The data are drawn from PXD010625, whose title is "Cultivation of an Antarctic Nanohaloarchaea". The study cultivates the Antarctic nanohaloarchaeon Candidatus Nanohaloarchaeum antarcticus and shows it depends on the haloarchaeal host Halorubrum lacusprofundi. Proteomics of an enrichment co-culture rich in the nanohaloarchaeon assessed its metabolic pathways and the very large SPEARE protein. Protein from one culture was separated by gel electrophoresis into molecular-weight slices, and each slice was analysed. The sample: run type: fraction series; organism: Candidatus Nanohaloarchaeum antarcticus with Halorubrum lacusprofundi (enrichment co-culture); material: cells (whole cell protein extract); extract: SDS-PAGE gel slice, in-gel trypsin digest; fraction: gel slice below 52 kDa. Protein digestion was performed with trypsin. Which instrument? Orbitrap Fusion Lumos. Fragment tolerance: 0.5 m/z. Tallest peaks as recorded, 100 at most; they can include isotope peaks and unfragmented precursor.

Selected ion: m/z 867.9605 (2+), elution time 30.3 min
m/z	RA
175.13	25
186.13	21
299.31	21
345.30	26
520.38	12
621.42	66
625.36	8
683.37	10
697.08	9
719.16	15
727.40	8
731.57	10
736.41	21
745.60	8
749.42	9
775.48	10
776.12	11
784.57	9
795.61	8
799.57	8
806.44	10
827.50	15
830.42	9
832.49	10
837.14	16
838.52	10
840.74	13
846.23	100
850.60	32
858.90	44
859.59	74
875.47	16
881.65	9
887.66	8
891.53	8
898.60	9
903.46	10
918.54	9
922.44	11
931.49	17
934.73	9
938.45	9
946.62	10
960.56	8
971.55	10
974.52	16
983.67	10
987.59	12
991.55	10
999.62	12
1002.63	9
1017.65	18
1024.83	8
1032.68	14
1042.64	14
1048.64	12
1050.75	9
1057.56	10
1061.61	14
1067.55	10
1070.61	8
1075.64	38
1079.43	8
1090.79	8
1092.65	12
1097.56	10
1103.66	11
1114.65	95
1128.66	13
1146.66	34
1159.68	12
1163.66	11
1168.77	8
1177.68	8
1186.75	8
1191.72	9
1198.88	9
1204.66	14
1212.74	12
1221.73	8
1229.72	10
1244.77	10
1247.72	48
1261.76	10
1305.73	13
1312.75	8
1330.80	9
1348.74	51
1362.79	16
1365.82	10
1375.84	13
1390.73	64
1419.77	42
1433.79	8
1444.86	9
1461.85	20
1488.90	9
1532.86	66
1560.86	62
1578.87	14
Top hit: GQLATTATVRDFEAVR
Est. probability: 99%
Mods: none; Formula: C74H123N23O25; Theoretical neutral mass: 1733.9060 Da; Precursor error: +0.2 ppm; Share of listed intensity explained: 53%; Bonds covered: 12 of 15; Order taken from the database: G1-Q2, V9-R10
Annotation:
  1114.65 b(11)+
  1532.86 y(14)-NH3+ or a(15)+
  621.42 y(5)+
  1390.73 b(13)+
  1560.86 b(15)+
  1348.74 y(12)-NH3+
  1247.72 y(11)-NH3+
  858.90 parent-H2O++
  1419.77 y(13)-NH3+
  1075.64 y(9)-NH3+
  1146.66 y(10)-NH3+
  345.30 y(3)+
  175.13 y(1)+
  736.41 y(6)+
  186.13 b(2)+
  299.31 b(3)+
  1461.85 b(14)+
  974.52 y(8)-NH3+
  875.47 y(7)-NH3+
  1362.79 a(13)+
  719.16 y(13)++
  999.62 b(10)+
  1092.65 y(9)+
  1163.66 y(10)+
  1097.56 b(11)-NH3+
  683.37 y(12)++
  991.55 y(8)+
  775.48 y(14)++
  1365.82 y(12)+
  1261.76 b(12)+
  1244.77 b(12)-NH3+
  1444.86 b(14)-NH3+
  727.40 b(8)-NH3+
  1433.79 a(14)+
  625.36 b(7)-H2O+